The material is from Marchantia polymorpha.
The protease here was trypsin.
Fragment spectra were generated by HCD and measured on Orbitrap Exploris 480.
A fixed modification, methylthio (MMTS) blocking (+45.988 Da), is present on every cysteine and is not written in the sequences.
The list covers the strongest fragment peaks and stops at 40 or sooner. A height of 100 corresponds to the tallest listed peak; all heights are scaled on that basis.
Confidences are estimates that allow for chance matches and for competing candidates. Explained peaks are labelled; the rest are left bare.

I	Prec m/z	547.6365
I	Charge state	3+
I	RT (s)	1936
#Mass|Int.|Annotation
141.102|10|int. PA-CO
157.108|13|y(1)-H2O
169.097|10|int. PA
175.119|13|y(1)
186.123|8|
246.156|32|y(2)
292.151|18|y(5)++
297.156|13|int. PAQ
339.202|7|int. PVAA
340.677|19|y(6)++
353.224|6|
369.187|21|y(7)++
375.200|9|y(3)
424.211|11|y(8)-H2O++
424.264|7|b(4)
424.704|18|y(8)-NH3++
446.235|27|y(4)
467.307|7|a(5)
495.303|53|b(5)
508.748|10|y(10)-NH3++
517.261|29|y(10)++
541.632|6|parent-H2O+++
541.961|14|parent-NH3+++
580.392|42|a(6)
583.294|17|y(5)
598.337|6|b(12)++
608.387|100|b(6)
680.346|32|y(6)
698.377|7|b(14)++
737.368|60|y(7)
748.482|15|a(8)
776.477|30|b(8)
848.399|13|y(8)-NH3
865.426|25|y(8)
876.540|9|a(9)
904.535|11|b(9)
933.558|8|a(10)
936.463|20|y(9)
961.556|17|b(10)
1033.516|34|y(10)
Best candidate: RPVAAIPAQGPHAEAR
Probability correct: 0.99
Next best: -
Mods: none | Theoretical neutral mass: 1639.8907 Da | Error: -1.8 ppm | Residues whose order the peaks leave open: R1-A4